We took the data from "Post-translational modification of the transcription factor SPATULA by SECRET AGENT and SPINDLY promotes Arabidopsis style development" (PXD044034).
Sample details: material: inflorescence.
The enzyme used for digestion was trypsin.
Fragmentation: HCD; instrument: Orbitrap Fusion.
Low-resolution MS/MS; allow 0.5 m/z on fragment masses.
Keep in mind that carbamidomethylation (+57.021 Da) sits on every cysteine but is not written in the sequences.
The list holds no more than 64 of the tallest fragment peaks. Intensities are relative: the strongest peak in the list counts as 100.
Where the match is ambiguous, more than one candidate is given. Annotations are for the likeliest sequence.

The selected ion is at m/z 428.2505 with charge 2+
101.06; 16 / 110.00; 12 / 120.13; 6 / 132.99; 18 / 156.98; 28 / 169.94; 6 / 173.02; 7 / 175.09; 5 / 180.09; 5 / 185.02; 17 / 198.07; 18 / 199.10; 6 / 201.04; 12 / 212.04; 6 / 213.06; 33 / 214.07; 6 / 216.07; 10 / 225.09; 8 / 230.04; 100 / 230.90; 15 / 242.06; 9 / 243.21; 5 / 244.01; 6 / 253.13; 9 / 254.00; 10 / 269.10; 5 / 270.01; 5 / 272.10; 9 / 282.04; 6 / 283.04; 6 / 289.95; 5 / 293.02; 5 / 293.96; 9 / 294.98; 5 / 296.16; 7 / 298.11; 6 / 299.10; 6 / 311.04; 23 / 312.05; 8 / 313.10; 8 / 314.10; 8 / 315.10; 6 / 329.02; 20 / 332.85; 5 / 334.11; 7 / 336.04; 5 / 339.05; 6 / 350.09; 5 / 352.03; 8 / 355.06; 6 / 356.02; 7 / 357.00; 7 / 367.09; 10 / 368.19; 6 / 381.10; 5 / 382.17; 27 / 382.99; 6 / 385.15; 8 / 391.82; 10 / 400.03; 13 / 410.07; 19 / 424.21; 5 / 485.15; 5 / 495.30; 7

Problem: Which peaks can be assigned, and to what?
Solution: y1 +N 132.99 | y2 +P 230.04 | b2 +AL 185.02 | b3 +Q 313.10 | y2-H2O 212.04 | y2-NH3 213.06 | b3-NH3 296.16 | b4-H2O 382.17 | b5-H2O 495.30 | a2 156.98 | b4-H2O isotope 382.99

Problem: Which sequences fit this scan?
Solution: ALQSLIPN
Confidence in the match: almost certain
Runners-up: nothing close

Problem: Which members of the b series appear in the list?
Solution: b2 and b3.

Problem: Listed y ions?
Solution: y1 and y2.

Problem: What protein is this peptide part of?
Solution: Transcription factor SPATULA (SPT, Q9FUA4), residues 219 to 226 (other genes whose proteins hold it: 3).

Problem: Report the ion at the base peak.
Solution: The m/z 230.04 peak is y2, meaning the last 2 residues (PN), charge 1+.